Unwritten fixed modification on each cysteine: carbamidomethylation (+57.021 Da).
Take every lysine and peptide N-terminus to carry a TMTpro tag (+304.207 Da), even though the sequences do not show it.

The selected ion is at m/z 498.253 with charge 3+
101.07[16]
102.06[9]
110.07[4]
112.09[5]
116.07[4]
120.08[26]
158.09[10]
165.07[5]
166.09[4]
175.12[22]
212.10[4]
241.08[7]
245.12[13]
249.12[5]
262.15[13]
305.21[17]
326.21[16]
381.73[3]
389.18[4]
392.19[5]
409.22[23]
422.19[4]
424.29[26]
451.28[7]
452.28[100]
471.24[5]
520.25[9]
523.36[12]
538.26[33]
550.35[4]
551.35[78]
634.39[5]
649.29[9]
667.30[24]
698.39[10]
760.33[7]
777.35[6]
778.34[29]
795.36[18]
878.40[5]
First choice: FVM(ox)QEEFSR
Posterior probability: 0.99
Modified residues: oxidation on M3
Calculated mass: 1491.7353 Da
Matched intensity: 87%
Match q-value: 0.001
Protein: Protein disulfide-isomerase A3 (Pdia3, P27773)
Location: 336-344
Peaks accounted for: 175.12 y1 | 262.15 y2 | 409.22 y3 | 538.26 y4 | 667.30 y5 | 795.36 y6 | 452.28 b1 | 551.35 b2 | 698.39 b3 | 158.09 y1-NH3 | 245.12 y2-NH3 | 392.19 y3-NH3 | 520.25 y4-H2O | 649.29 y5-H2O | 777.35 y6-H2O | 778.34 y6-NH3 | 389.18 y6-H2O++ | 878.40 y7-CH4SO | 634.39 b3-CH4SO | 424.29 a1 | 523.36 a2 | 101.07 Imm-Q | 102.06 Imm-E | 112.09 Imm-R-NH3 | 120.08 Imm-F | 305.21 cleaved tag

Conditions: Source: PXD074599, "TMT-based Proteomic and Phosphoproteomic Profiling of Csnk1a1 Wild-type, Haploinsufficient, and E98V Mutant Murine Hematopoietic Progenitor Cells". The sample comes from Mus musculus. Recorded for this sample: material: hematopoietic progenitor cells; extract: total proteome; mixed genotypes: Csnk1a1 wild type, heterozygous floxed, haploinsufficient, E98V mutant; fraction: 28. Digested with trypsin. Instrument: Orbitrap Exploris 480 (fragmentation by HCD).